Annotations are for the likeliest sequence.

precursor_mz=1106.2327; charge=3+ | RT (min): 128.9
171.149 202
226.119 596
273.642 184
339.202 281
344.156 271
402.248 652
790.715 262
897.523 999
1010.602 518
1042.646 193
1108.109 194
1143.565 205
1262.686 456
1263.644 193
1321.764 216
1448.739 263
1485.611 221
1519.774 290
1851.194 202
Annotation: a2 (171.149) | internal-PQ (226.119) | internal-PQI (339.202) | y4 (402.248) | y9 (897.523) | y10 (1010.602) | y12 (1262.686) | y14 (1448.739) | y15 (1519.774)
Interpretation: VVSGSGMPQISAVAEVADVAADHDIPVIADGGIR
ID confidence: weak
Alternative assignments: none
Neutral mass: 3315.676 Da

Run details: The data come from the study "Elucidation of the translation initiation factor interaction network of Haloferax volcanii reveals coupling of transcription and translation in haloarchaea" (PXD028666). The biological material was derived from Haloferax volcanii. enzyme=trypsin. The peptide ions were fragmented by HCD; the mass spectrometer was LTQ Orbitrap Velos.